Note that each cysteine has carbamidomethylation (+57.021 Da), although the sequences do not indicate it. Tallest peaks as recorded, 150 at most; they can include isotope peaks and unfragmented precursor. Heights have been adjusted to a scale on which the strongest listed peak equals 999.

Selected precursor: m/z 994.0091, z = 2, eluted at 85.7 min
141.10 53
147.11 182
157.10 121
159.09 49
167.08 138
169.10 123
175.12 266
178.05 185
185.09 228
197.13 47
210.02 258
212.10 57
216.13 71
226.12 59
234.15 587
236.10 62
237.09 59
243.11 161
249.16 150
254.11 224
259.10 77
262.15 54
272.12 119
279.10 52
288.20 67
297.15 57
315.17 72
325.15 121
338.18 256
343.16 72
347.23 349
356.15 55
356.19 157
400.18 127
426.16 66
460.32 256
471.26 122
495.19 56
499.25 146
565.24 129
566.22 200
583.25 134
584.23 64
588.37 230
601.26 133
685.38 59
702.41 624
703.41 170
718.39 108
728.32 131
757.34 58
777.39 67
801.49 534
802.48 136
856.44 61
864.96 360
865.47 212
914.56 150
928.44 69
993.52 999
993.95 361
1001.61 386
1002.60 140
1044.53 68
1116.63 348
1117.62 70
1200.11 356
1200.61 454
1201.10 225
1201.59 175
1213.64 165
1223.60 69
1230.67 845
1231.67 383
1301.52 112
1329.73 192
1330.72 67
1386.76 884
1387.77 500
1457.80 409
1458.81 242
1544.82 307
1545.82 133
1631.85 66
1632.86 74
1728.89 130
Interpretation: GSNPSSAGVNDSIVNQLLSK
Certainty: 0.99
Calculated monoisotopic mass: 1986.0018 Da | Precursor mass error: +0.9 ppm | Explained intensity: 64% | Cleavages seen: 17 of 19 | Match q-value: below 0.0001 | Protein match: Vesicle-fusing ATPase (BN1205_009910, B9PVD8) | Species: Toxoplasma gondii
Ions assigned:
  1386.76 y13
  1230.67 y11
  702.41 y6
  234.15 y2
  801.49 y7
  1387.77 y13 M+1
  1457.80 y14
  1001.61 y9
  1231.67 y11 M+1
  864.96 y17^2
  347.23 y3
  1116.63 y10
  1544.82 y15
  460.32 y4
  1458.81 y14 M+1
  588.37 y5
  185.09 internal PS
  254.11 internal PSS-H2O
  1329.73 y12
  147.11 y1
  703.41 y6 M+1
  1213.64 y11-NH3
  243.11 internal NQ
  356.19 internal NQL
  914.56 y8
  499.25 internal PSSAGV
  167.08 internal PS-H2O
  583.25 b7-H2O
  1545.82 y15 M+1
  601.26 b7
  1728.89 y17
  400.18 internal PSSAG
  157.10 internal GV
  272.12 internal PSS
  259.10 b3
  1632.86 y16 M+1
  343.16 internal PSSA
  315.17 internal SAGV
  216.13 y2-H2O
  1631.85 y16
  426.16 b5-NH3
  584.23 b7-NH3
  856.44 y17-NH3^2
  685.38 y6-NH3
  757.34 b9
  212.10 internal NP
  356.15 b4

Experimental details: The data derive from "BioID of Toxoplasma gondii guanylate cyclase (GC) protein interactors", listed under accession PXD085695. The origin of the sample is Toxoplasma gondii RH. Experimental condition: strain: RH; material: tachyzoites (purified from human foreskin fibroblasts); treatment: biotin 160 µM; time: 18 h; medium: D10 medium on human foreskin fibroblasts; extract: streptavidin pull-down of biotinylated proteins, on-bead trypsin digest. Cleaved with trypsin. Acquisition was done on Q Exactive.